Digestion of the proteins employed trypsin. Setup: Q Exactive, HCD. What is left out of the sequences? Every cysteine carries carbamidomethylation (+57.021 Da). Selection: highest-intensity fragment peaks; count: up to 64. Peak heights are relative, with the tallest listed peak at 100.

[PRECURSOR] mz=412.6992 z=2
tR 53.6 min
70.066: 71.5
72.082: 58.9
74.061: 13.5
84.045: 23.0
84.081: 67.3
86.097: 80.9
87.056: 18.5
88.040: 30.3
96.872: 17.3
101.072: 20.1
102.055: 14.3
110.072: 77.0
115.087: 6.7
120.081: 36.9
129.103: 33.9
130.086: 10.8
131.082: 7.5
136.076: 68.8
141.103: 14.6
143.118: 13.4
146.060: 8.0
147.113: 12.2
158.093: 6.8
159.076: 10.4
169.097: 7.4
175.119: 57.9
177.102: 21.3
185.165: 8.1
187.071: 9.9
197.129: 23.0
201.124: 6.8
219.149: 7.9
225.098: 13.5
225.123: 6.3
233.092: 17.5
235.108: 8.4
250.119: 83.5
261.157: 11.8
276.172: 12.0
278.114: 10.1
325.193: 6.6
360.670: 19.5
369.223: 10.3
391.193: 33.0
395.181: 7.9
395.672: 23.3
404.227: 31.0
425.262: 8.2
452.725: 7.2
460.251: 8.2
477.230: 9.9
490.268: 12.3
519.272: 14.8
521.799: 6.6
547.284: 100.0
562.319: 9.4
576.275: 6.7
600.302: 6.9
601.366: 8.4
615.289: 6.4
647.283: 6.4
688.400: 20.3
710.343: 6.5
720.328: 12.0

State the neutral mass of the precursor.
Applying (m/z − 1.00728) × 2 yields 823.384 Da.

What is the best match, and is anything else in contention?
NYGVSER (0.98)

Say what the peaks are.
[(72.082, "immonium V"), (84.045, "immonium E-H2O"), (87.056, "a1"), (102.055, "immonium E"), (136.076, "immonium Y"), (158.093, "y1-NH3"), (175.119, "y1"), (250.119, "a2"), (278.114, "b2"), (391.193, "y3"), (490.268, "y4"), (547.284, "y5"), (710.343, "y6")]

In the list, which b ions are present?
b2.

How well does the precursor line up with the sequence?
m/z calculated: 412.6985. Resulting error: +1.7 ppm.